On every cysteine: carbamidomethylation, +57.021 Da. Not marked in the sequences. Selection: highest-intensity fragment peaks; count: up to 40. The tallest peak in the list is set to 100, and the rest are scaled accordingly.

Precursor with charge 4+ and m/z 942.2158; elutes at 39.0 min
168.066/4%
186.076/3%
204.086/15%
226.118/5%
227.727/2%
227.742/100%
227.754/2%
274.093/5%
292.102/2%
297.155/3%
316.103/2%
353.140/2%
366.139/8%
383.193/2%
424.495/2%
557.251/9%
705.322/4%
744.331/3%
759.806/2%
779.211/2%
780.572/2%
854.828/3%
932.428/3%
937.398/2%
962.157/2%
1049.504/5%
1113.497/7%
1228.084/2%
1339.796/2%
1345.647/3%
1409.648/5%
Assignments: y(10) 2+ 557.251, y(10) 1113.497, y(10)-CH4SO 1049.504, y(14) 1409.648, y(14) 2+ 705.322, y(14)-CH4SO 1345.647, y(6) 744.331, b(10) 932.428
Leading candidate: ENSGSSSIGIPIAVPTPSPPTAGPAAPGAAPGSQYGTM(+15.99)TR (0.60); other (0.40)

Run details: The proteins had been digested by trypsin. How were the ions fragmented? By HCD.